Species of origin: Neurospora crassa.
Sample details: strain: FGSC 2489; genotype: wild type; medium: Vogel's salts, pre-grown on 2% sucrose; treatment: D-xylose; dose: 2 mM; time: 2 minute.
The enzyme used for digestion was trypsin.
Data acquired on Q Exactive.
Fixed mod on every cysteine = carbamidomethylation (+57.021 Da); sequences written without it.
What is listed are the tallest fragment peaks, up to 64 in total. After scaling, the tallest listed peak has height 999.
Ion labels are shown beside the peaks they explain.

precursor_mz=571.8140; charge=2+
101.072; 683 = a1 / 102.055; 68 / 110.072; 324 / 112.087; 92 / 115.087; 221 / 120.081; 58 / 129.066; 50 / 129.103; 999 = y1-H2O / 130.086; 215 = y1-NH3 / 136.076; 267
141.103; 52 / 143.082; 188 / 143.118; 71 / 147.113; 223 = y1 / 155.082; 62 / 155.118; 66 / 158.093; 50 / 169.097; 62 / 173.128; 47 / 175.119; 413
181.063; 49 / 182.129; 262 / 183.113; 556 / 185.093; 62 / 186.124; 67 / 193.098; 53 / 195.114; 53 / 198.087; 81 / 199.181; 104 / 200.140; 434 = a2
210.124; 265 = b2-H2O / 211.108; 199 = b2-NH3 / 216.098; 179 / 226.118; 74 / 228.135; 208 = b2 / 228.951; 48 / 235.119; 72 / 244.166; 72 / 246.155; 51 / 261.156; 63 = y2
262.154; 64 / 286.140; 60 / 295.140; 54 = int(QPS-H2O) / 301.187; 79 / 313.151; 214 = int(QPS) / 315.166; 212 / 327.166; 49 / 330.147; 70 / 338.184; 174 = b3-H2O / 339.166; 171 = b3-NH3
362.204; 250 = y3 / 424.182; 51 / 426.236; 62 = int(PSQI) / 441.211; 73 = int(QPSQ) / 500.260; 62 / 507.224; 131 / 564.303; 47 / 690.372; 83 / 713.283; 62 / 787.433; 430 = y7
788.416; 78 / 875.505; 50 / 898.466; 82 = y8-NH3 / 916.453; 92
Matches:
#1 QVQPSQITNK: very strong, 99%
Calculated monoisotopic mass: 1141.6091 Da
Mass error: +3.8 ppm
Bond coverage: 5 of 9
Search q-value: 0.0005
Species: Neurospora crassa
Order taken from the database: Q1-V2, P4-I7